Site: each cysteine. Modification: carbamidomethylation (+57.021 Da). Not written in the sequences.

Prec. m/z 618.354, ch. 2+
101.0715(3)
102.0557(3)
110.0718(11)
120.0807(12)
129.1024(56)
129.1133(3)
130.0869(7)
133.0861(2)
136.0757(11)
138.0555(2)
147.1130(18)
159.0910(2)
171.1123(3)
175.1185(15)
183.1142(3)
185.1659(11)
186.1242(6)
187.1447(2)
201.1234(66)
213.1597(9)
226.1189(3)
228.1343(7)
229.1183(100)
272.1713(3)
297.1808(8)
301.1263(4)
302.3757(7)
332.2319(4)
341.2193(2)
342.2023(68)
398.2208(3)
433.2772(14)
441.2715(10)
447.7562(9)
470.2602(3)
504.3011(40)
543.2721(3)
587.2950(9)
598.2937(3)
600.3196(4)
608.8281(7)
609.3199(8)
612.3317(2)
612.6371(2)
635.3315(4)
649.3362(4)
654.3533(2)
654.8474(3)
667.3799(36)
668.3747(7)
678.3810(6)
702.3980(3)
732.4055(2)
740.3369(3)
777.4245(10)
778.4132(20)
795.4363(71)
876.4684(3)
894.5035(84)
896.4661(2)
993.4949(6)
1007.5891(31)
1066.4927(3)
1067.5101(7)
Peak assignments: 101.0715: imm(Q), 129.1024: y1-H2O, 130.0869: y1-NH3, 136.0757: imm(Y), 147.1130: y1, 185.1659: internal-LV-CO, 186.1242: internal-GK, 201.1234: a2, 213.1597: internal-LV, 228.1343: internal-VQ, 229.1183: b2, 332.2319: y3, 341.2193: internal-LVQ, 342.2023: b3, 398.2208: y7^2, 433.2772: y4, 441.2715: b4, 447.7562: y8^2, 504.3011: y9^2, 667.3799: y6, 777.4245: y7-H2O, 778.4132: y7-NH3, 795.4363: y7, 894.5035: y8, 1007.5891: y9
Best hit: DLLVQYATGKK [high, 99%]
Modifications: none; Formula: C56H94N14O17; Monoisotopic mass: 1234.6921 Da; Explained intensity: 79%; Neutral mass: 1234.693 Da

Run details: The sample under study is from Homo sapiens. Sample details: material: cultured breast cancer cells. Proteins were subjected to digestion with trypsin. Fragmentation mode: HCD.